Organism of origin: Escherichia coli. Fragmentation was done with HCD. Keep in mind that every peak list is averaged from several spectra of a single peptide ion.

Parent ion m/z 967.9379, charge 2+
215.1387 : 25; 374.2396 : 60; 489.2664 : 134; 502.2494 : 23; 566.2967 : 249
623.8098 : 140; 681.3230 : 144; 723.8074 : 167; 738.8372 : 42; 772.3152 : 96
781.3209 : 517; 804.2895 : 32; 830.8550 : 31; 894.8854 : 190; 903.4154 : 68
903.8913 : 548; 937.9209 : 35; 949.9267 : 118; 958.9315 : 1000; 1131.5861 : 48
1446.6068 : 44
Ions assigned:
374.2396	y3 +VQK
489.2664	y4 +D
1131.5861	y9
566.2967	y9^2+
623.8098	y10^2+ +D
681.3230	y11^2+ +D
738.8372	y12^2+ +D
903.4154	y15^2+ +ISE
804.2895	b7
1446.6068	b12
723.8074	b12^2+
781.3209	b13^2+ +D
830.8550	b14^2+ +V
894.8854	b15^2+ +Q
772.3152	b13-18^2+
215.1387	a2
958.9315	precursor-18^2+
Call: EISEDDDRRSQDDVQK
Probability correct: 0.99
Alternatives: nothing close
Elemental formula: C75H123N25O35 | Bonds covered: 9 of 15 | Protein: Ribosome-recycling factor (frr, P0A805) | Residues: 147-162 | Organism: Escherichia coli | Residues whose order the peaks leave open: I2-E4, R8-D12